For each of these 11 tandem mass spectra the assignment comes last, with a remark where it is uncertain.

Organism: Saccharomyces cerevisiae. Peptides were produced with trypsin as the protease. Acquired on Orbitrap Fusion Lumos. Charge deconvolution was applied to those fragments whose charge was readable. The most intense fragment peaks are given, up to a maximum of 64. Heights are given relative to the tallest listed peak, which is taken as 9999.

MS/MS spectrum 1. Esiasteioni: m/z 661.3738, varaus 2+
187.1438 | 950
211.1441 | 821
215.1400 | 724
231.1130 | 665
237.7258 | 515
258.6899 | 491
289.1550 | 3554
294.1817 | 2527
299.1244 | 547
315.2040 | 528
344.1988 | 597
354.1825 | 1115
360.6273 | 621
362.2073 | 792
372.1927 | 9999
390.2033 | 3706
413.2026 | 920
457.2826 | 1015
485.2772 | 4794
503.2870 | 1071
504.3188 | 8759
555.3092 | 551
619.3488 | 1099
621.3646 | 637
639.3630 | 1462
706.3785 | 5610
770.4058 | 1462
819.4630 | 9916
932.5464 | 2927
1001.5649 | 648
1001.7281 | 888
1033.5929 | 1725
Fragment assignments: 294.1817 y2 +FK | 504.3188 y4 +PI | 619.3488 y5 +D | 706.3785 y6 +S | 819.4630 y7 +I | 932.5464 y8 +L | 1033.5929 y9 +T | 289.1550 b2 +(+27.99)-LF | 390.2033 b3 +T | 503.2870 b4 +L | 372.1927 b3-H2O | 485.2772 b4-H2O | 362.2073 a3 | 187.1438 int. TL-CO | 211.1441 int. PI | 215.1400 int. TL | 413.2026 int. ISDP
Candidates, best first:
- (+27.99)-LFTLISDPIFK 90%

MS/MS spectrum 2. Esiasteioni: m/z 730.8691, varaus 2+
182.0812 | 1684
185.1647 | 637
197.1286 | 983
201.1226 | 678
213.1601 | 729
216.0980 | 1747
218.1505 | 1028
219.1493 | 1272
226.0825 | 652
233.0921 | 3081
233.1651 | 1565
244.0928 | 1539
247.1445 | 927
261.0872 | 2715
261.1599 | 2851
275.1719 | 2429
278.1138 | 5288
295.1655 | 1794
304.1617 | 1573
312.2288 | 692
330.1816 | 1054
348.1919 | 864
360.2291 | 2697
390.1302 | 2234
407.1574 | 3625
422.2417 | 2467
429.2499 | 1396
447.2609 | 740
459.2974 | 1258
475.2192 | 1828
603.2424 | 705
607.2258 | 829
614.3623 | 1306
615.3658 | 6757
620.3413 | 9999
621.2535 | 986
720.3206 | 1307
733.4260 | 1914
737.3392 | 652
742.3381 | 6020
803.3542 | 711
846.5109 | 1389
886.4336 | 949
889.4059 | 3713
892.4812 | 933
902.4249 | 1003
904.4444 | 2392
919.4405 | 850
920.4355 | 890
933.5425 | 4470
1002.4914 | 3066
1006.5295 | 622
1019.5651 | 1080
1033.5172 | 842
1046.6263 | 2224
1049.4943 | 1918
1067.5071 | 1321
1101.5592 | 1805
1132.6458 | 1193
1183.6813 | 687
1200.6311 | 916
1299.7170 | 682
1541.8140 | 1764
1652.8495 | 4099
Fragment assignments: 182.0812 y1 +Y | 295.1655 y2 +I | 247.1445 b2 +FV | 348.1919 b3 +T | 447.2609 b4 +V | 904.4444 b9 | 1067.5071 b10 +Y | 330.1816 b3-H2O | 429.2499 b4-H2O | 886.4336 b9-H2O | 1049.4943 b10-H2O | 219.1493 a2
Candidates, best first:
- FVTVVGDGEYVIY 90%

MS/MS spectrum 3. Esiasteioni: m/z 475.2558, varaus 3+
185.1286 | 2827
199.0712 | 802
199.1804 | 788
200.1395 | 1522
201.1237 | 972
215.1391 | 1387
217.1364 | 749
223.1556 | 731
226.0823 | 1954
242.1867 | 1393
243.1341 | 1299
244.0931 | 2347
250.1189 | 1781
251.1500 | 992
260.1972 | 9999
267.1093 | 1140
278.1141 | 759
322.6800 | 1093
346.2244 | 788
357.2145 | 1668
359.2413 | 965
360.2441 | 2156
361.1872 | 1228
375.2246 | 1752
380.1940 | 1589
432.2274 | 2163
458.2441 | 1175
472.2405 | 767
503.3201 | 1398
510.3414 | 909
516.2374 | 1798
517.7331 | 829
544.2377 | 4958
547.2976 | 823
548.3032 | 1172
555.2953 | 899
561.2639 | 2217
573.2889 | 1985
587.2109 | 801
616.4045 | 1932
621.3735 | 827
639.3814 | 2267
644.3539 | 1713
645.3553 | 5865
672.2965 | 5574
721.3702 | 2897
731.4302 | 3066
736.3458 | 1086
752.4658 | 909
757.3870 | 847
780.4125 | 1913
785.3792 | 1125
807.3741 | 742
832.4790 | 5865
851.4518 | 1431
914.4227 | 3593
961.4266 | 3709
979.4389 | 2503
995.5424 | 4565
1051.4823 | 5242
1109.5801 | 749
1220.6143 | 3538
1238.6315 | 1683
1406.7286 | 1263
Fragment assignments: 260.1972 y2 +LK | 510.3414 y4 +HI | 639.3814 y5 +E | 752.4658 y6 +I | 544.2377 b4 | 672.2965 b5 +Q | 785.3792 b6 +I | 914.4227 b7 +E | 1051.4823 b8 +H | 242.1867 y2-H2O | 621.3735 y5-H2O | 517.7331 b8-NH3^2 | 757.3870 a6 | 380.1940 int. IEH
Candidates, best first:
- ERT(+27.99)EQIEHILK 20%
- (+27.99)-ERTEQIEHILK 20%
Same sequence; the site is what is uncertain.

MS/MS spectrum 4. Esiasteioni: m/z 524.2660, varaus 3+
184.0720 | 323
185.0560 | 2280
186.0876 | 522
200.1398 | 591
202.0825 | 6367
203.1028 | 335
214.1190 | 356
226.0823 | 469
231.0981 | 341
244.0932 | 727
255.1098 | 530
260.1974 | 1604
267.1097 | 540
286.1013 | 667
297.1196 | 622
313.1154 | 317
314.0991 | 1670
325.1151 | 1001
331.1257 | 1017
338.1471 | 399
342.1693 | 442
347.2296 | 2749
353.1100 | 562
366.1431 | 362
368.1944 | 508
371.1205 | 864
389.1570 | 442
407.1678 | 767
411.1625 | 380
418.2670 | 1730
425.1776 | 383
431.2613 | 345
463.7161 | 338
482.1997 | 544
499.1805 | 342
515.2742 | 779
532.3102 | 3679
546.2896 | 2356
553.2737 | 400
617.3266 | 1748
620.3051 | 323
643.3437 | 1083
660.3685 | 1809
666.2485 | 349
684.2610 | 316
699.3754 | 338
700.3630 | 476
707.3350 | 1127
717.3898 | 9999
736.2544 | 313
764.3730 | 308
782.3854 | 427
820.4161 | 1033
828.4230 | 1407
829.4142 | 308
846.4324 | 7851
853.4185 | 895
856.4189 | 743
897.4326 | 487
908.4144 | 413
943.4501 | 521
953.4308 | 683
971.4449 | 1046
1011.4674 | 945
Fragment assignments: 260.1974 y2 +IK | 431.2613 y4 +GN | 546.2896 y5 +N(+0.98) | 617.3266 y6 +A | 846.4324 y9 +GAT | 214.1190 b2 +VN | 782.3854 b8 | 853.4185 b9 +A | 700.3630 y7-H2O | 828.4230 y9-H2O | 829.4142 y9-NH3 | 764.3730 b8-H2O | 244.0932 int. AN(+0.98)G
Candidates, best first:
- VNIHSSSGATAN(+0.98)GNIK 95%
- VNIHSSSGATANGN(+0.98)IK 5%
Same sequence; the site is what is uncertain.

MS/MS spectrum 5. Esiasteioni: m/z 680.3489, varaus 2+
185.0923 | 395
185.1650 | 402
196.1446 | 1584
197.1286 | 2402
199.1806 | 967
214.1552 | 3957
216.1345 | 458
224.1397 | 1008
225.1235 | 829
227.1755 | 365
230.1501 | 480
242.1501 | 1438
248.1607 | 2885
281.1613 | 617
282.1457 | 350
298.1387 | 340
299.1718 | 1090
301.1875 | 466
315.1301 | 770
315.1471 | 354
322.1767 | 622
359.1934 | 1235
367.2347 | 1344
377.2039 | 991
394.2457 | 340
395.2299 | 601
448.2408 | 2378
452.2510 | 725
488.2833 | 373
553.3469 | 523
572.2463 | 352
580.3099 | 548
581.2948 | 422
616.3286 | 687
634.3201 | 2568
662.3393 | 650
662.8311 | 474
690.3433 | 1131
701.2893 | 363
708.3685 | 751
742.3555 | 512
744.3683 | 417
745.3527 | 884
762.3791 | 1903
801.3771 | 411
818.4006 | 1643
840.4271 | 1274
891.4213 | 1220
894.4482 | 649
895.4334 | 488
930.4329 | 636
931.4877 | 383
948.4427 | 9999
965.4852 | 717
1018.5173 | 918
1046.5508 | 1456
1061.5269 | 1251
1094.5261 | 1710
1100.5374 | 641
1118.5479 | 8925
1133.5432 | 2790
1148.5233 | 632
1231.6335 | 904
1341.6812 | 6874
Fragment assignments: 248.1607 y2 +TK | 377.2039 y3 +E | 448.2408 y4 +A | 634.3201 y5 +W | 762.3791 y6 +Q | 891.4213 y7 +E | 948.4427 y8 +G | 1061.5269 y9 +L | 1118.5479 y10 +G | 1231.6335 y11 +L | 242.1501 b2 +QL | 299.1718 b3 +G | 230.1501 y2-H2O | 359.1934 y3-H2O | 744.3683 y6-H2O | 745.3527 y6-NH3 | 930.4329 y8-H2O | 1100.5374 y10-H2O | 224.1397 b2-H2O | 225.1235 b2-NH3 | 281.1613 b3-H2O | 282.1457 b3-NH3 | 394.2457 b4-H2O | 395.2299 b4-NH3 | 452.2510 b5-NH3 | 580.3099 b6-H2O | 581.2948 b6-NH3 | 708.3685 b7-H2O | 894.4482 b8-H2O | 895.4334 b8-NH3 | 965.4852 b9-H2O | 1094.5261 b10-H2O | 214.1552 a2 | 315.1301 int. GEQ | 315.1471 int. QW
Candidates, best first:
- QLGLGEQWAETK 99%

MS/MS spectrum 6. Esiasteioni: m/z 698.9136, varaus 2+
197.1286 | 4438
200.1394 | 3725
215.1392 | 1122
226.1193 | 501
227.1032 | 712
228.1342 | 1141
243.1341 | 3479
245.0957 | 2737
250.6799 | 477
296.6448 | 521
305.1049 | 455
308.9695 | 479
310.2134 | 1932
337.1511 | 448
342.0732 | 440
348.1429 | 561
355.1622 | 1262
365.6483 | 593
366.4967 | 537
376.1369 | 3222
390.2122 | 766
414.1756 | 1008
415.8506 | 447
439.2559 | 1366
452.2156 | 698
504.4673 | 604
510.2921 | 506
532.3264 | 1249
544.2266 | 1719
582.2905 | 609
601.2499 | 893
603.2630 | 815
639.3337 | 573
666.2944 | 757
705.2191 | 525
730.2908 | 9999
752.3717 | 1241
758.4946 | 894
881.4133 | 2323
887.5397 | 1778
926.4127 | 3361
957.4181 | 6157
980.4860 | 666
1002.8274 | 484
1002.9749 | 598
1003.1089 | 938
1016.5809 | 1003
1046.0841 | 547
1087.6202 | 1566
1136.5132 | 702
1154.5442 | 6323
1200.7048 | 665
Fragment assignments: 532.3264 y4 | 758.4946 y6 +LI | 887.5397 y7 +E | 1016.5809 y8 +E | 1087.6202 y9 +A | 1200.7048 y10 +I | 197.1286 b2 +(+26.02)-LG | 310.2134 b3 +I | 510.2921 b5 +AE | 639.3337 b6 +E
Candidates, best first:
- (+26.02)-LGIAEELIPLFR 85%

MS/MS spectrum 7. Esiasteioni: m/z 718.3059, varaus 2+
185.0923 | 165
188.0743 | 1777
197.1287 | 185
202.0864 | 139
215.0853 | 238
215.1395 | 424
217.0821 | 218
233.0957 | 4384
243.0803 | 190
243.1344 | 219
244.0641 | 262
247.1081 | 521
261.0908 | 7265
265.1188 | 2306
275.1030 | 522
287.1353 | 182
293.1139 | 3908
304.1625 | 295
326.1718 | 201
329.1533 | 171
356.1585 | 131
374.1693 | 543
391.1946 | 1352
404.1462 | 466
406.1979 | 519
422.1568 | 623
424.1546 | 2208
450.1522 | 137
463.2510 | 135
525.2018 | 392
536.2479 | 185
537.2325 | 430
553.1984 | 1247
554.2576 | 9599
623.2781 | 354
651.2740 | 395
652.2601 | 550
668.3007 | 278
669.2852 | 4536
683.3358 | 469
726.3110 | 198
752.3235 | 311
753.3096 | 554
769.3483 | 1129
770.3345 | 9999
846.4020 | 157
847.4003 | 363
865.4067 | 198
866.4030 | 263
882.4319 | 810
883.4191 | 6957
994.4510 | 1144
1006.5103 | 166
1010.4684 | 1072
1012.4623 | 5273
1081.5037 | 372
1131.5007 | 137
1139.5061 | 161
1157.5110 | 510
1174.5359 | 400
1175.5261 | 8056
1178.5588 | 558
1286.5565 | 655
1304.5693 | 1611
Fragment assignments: 304.1625 y2 +ER | 391.1946 y3 +S | 554.2576 y4 +Y | 669.2852 y5 +N(+0.98) | 770.3345 y6 +T | 883.4191 y7 +I | 1012.4623 y8 +E | 1175.5261 y9 +Y | 1304.5693 y10 +E | 261.0908 b2 +ME | 424.1546 b3 +Y | 553.1984 b4 +E | 287.1353 y2-NH3 | 374.1693 y3-NH3 | 536.2479 y4-H2O | 537.2325 y4-NH3 | 651.2740 y5-H2O | 652.2601 y5-NH3 | 752.3235 y6-H2O | 753.3096 y6-NH3 | 865.4067 y7-H2O | 994.4510 y8-H2O | 1157.5110 y9-H2O | 1286.5565 y10-H2O | 243.0803 b2-H2O | 233.0957 a2 | 525.2018 a4 | 197.1287 int. IT-H2O | 215.1395 int. IT | 217.0821 int. TN(+0.98) | 243.1344 int. EI | 265.1188 int. EY-CO | 275.1030 int. EY-H2O | 293.1139 int. EY | 404.1462 int. EYE-H2O | 406.1979 int. YEI | 422.1568 int. EYE
Candidates, best first:
- MEYEITN(+0.98)YSER 99%

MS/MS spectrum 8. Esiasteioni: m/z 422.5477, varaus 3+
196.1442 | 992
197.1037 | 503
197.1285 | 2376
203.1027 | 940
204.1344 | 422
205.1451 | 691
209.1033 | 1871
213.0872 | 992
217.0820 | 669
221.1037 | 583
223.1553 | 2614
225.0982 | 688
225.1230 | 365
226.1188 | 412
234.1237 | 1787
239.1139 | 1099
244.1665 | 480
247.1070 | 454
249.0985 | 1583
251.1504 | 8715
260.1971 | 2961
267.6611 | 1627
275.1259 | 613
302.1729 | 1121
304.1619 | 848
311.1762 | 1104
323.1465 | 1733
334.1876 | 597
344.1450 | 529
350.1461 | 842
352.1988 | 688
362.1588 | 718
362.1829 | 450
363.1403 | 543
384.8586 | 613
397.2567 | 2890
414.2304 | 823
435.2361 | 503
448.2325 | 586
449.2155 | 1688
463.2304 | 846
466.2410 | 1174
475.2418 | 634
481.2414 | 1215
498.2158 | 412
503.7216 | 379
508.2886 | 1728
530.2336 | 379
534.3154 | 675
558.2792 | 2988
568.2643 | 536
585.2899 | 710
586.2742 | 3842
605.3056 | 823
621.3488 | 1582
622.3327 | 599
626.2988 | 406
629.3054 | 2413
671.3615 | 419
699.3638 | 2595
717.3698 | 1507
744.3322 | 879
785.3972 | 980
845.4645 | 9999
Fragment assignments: 260.1971 y2 +IK | 397.2567 y3 +H | 508.2886 y4 +Q(-17.03) | 622.3327 y5 +N | 785.3972 y6 +Y | 251.1504 b2 +LH | 352.1988 b3 +T | 481.2414 b4 +E | 503.7216 b8^2 | 605.3056 y5-NH3 | 568.2643 y9-NH3^2 | 334.1876 b3-H2O | 463.2304 b4-H2O | 626.2988 b5-H2O | 223.1553 a2 | 362.1829 int. Q(-17.03)HI | 363.1403 int. NQ(-17.03)H
Candidates, best first:
- LHTEYNQ(-17.03)HIK 45%
- LHTEYN(-17.03)QHIK 30%
Same sequence; the site is what is uncertain.

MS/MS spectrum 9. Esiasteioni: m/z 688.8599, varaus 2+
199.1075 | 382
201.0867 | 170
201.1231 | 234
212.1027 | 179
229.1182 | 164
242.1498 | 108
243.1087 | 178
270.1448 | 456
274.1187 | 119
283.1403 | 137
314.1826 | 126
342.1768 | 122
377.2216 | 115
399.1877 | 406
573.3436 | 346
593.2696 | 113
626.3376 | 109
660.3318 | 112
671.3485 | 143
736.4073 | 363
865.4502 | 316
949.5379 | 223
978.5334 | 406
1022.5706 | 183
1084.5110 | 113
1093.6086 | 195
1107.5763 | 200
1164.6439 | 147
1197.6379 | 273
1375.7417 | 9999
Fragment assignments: 377.2216 y3 +MVK | 573.3436 y5 +PV | 736.4073 y6 +Y | 865.4502 y7 +E | 978.5334 y8 +L | 1107.5763 y9 +E | 199.1075 b2 +(+27.99)-VA | 270.1448 b3 +A | 399.1877 b4 +E | 242.1498 a3
Candidates, best first:
- (+27.99)-VAAELEYPVMVK 90%

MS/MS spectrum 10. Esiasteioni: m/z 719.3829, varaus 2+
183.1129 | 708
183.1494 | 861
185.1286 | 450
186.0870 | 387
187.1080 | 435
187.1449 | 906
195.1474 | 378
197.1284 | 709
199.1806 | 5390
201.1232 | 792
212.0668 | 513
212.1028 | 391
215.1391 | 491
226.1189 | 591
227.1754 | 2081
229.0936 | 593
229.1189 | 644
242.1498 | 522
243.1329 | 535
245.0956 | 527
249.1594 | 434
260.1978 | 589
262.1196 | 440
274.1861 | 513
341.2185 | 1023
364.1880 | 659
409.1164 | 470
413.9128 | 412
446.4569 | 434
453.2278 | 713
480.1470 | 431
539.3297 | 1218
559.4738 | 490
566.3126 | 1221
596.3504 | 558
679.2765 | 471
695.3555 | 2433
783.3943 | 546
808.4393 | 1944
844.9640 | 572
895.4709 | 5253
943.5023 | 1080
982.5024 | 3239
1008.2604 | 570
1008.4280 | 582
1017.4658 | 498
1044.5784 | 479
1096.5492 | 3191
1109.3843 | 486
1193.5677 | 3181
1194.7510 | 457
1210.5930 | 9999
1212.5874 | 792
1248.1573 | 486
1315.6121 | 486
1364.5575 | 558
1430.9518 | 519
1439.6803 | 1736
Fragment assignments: 453.2278 y3 +MFR | 566.3126 y4 +I | 695.3555 y5 +E | 808.4393 y6 +L | 895.4709 y7 +S | 982.5024 y8 +S | 1096.5492 y9 +N | 1210.5930 y10 +N | 227.1754 b2 +II | 341.2185 b3 +N | 1193.5677 y10-NH3 | 199.1806 a2 | 183.1129 int. SL-H2O | 201.1232 int. SL | 215.1391 int. LE-CO | 229.0936 int. NN | 243.1329 int. LE
Candidates, best first:
- IINNSSLEIMFR as its M+1 isotope 99%

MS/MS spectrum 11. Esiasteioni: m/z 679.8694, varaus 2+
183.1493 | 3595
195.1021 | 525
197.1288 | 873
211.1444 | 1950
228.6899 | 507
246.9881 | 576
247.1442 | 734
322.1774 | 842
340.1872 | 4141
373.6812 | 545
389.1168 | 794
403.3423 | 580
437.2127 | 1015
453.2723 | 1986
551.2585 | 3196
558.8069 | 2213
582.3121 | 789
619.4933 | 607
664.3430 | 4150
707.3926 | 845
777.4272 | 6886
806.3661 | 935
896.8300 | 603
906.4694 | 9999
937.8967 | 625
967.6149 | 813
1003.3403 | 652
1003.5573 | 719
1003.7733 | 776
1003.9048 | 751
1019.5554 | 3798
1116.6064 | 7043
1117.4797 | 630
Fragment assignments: 437.2127 y3 +FDR | 551.2585 y4 +N | 664.3430 y5 +L | 777.4272 y6 +L | 906.4694 y7 +E | 1019.5554 y8 +L | 1116.6064 y9 +P | 558.8069 y9^2 | 340.1872 b3 +(+27.99)-LTP | 453.2723 b4 +L | 582.3121 b5 +E | 322.1774 b3-H2O | 183.1493 int. PL-CO | 211.1444 int. PL
Candidates, best first:
- (+27.99)-LTPLELLNFDR 90%